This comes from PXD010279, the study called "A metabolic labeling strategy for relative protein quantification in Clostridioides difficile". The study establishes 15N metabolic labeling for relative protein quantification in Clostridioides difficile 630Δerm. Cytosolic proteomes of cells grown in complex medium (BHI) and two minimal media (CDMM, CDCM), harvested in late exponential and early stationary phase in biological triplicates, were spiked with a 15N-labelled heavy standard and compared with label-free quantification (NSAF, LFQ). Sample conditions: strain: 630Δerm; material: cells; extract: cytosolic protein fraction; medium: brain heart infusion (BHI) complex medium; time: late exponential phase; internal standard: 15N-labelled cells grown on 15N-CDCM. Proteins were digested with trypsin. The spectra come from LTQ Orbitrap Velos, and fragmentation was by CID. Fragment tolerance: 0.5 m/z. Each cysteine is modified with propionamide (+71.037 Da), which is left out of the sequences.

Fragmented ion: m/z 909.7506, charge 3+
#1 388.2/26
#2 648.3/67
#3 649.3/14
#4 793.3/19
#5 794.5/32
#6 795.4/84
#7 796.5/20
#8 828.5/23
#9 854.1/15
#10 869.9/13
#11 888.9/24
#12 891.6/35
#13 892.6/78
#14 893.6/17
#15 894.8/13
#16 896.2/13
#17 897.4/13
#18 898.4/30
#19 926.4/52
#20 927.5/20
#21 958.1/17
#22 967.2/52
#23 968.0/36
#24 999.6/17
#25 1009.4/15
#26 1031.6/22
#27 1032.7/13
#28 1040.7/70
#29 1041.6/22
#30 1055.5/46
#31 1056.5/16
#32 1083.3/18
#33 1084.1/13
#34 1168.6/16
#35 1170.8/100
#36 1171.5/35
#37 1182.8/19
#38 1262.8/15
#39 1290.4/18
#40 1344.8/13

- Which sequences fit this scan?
  M(ox)DTAQTEKPNYYTLEMFPYPSGK, confident, 99%

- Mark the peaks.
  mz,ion
388.2,y4
648.3,y6
649.3,y6+i
793.3,b7
795.4,y7
796.5,y7+i
892.6,b15-H2O^2
926.4,y8
927.5,y8+i
958.1,b16-H2O^2
967.2,b16^2
1031.6,b17-H2O^2
1040.7,b17^2
1055.5,y9
1056.5,y9+i
1083.3,y18^2
1168.6,y10
1170.8,b19^2
1182.8,y20^2
1262.8,b21^2

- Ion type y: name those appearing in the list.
  y4, y6, y7, y8, y9, y10, y18 and y20.

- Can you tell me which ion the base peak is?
  m/z 1170.8 corresponds to b19^2, i.e. the first 19 residues (MDTAQTEKPNYYTLEMFPY), charge 2+.